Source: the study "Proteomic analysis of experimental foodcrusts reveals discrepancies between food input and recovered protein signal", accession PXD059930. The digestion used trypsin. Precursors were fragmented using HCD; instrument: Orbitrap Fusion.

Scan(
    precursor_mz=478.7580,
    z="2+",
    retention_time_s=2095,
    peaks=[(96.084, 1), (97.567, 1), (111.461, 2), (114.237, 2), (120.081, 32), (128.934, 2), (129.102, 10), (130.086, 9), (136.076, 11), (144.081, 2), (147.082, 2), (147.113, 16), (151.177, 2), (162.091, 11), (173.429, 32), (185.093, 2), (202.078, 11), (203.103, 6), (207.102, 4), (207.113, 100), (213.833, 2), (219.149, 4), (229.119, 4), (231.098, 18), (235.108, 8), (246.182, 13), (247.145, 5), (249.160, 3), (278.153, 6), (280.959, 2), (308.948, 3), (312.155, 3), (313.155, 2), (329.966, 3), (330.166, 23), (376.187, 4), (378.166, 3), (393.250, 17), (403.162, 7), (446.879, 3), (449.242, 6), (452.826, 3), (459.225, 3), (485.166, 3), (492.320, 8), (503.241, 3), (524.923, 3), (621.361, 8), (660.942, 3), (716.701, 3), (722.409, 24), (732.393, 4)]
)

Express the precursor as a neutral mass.
It comes to 955.501 Da, via (m/z − 1.00728) × 2.

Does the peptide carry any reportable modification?
No, nothing to report.

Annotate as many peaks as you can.
120.081 imm. F; 129.102 y1-H2O; 130.086 y1-NH3; 147.113 y1; 203.103 int. TE-CO; 207.113 a2; 219.149 int. VF-CO; 229.119 int. EV; 231.098 int. TE; 235.108 b2; 246.182 y2; 247.145 int. VF; 312.155 int. TEV-H2O; 330.166 int. TEV; 376.187 int. EVF; 378.166 int. FTE; 393.250 y3; 492.320 y4; 621.361 y5; 722.409 y6

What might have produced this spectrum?
SFTEVFVK
ID confidence: 99%